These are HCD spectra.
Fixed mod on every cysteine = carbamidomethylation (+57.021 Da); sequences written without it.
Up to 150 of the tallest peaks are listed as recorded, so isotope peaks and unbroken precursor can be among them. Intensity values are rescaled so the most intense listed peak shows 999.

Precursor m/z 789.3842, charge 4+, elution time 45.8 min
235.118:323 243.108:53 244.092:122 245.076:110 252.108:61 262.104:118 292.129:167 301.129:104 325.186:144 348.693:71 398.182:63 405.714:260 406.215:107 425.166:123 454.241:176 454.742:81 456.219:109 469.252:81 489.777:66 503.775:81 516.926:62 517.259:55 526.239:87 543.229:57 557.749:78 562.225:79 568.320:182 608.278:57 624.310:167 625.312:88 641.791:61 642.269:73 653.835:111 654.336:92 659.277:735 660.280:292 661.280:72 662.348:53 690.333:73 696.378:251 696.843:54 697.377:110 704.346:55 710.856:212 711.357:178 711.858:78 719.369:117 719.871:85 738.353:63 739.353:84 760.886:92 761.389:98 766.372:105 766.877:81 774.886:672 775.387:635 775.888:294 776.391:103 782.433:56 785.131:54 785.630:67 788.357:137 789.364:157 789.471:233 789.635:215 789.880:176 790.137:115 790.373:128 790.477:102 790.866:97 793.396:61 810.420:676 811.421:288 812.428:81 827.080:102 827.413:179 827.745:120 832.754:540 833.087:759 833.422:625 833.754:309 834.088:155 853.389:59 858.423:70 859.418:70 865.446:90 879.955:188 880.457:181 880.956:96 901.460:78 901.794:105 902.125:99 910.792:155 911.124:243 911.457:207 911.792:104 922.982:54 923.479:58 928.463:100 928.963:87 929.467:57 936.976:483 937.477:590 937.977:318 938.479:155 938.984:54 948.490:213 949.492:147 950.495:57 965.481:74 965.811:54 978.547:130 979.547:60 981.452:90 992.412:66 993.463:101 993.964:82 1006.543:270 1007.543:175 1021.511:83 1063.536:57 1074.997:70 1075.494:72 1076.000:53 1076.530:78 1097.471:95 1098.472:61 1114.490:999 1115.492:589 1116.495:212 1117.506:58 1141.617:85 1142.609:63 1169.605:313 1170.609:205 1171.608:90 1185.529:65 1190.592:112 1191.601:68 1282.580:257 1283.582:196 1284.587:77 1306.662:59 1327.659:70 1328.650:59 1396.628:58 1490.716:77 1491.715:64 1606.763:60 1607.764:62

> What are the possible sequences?
RPAGSVQNPVYHNQPLNPAPSRDPHYQD
Posterior probability: 99%

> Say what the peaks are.
ion	m/z
y2 +QD	262.104
y3 +Y	425.166
y4 +H	562.225
y5 +P	659.277
y9	1114.490
y9++	557.749
y10 +A	1185.529
y11 +P	1282.580
y11++	641.791
y12 +N	1396.628
y14 +PL	1606.763
y17++ +HNQ	993.463
y18++ +Y	1074.997
b5	469.252
b6 +V	568.320
b7 +Q	696.378
b7++	348.693
b8 +N	810.420
b8++	405.714
b9++ +P	454.241
b10 +V	1006.543
b10++	503.775
b11 +Y	1169.605
b12 +H	1306.662
b12++	653.835
b13++ +N	710.856
b14++ +Q	774.886
b14+++	516.926
b16++ +PL	879.955
b17++ +N	936.976
b23+++	832.754
b25+++ +PH	910.792
y2-H2O	244.092
y2-NH3	245.076
y9-NH3	1097.471
y27-H2O++	1490.716
b8-NH3	793.396
b14-NH3++	766.372
b17-NH3++	928.463
a10	978.547
a11	1141.617
p-NH3++++	785.131
int. PH	235.118
int. QN	243.108
int. HN	252.108
int. YQ	292.129
int. YH	301.129
int. PLN	325.186
int. PHY	398.182
int. PSRD	456.219
int. PHYQ	526.239
int. YHNQ	543.229
int. PAPSRD	624.310
int. PSRDPH	690.333
int. PVYHNQ	739.353
b8++ 13C	406.215
b9++ 13C	454.742
b14+++ 13C	517.259
int. PAPSRD 13C	625.312
b12++ 13C	654.336
y5 13C	660.280
y5 13C2	661.280
b7 13C	697.377
b13++ 13C	711.357
b13++ 13C2	711.858
b14-NH3++ 13C	766.877
b14++ 13C	775.387
b14++ 13C2	775.888
b14++ 13C3	776.391
b8 13C	811.421
b8 13C2	812.428
b23+++ 13C	833.087
b23+++ 13C2	833.422
b23+++ 13C3	833.754
b16++ 13C	880.457
b16++ 13C2	880.956
b25+++ 13C	911.124
b25+++ 13C2	911.457
b25+++ 13C3	911.792
b17-NH3++ 13C	928.963
b17-NH3++ 13C2	929.467
b17++ 13C	937.477
b17++ 13C2	937.977
b17++ 13C3	938.479
a10 13C	979.547
y17++ 13C	993.964
b10 13C	1007.543
y18++ 13C	1075.494
y18++ 13C2	1076.000
y9-NH3 13C	1098.472
y9 13C	1115.492
y9 13C2	1116.495
y9 13C3	1117.506
b11 13C	1170.609
b11 13C2	1171.608
y11 13C	1283.582
y11 13C2	1284.587
y14 13C	1607.764

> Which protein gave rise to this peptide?
Epidermal growth factor receptor (EGFR, P00533), residues 1100 to 1127.

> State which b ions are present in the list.
b5, b6, b7, b8, b9, b10, b11, b12, b13, b14, b16, b17, b23 and b25.

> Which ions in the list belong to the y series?
y2, y3, y4, y5, y9, y10, y11, y12, y14, y17 and y18.

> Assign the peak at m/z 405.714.
At m/z 405.714: b8++, corresponding to the first 8 residues (RPAGSVQN), charge 2+.